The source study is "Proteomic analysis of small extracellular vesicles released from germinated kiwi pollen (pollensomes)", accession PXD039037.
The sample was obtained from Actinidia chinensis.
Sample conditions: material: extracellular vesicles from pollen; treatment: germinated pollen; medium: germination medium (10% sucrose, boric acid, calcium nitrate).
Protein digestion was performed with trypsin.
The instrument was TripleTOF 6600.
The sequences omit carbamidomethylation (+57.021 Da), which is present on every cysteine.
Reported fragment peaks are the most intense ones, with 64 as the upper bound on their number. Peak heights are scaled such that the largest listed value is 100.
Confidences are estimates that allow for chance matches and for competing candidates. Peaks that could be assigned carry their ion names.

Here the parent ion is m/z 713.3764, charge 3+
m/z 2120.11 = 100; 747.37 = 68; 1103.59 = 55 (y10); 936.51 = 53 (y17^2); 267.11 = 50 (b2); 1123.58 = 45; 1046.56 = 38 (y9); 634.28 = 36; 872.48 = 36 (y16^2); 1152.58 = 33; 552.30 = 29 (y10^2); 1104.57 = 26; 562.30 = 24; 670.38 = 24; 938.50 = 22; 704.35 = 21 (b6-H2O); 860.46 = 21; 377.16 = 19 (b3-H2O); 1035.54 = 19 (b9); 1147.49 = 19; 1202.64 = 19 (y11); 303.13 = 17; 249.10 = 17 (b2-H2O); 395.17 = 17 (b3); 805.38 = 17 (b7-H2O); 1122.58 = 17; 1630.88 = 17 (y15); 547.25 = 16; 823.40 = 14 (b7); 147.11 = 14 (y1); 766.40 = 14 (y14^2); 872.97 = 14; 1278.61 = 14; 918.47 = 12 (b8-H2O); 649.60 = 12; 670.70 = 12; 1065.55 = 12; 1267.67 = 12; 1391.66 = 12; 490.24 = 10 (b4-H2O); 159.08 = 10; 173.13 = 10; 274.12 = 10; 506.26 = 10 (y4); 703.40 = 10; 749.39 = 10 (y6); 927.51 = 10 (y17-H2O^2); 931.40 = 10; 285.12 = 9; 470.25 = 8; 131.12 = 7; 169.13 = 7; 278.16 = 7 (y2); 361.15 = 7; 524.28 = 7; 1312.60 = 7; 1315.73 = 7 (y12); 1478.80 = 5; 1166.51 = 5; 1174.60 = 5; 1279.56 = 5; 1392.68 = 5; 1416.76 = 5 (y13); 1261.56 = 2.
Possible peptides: {"EHQIVDTLVGPSLKDEVMK": "99%"}
PTMs: none
Formula: C93H156N24O31S
Calculated monoisotopic mass: 2137.1089 Da
Explained intensity: 43%
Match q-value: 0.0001
Stretches of unproven order: E1-H2, P11-L13, K14-D15, E16-V17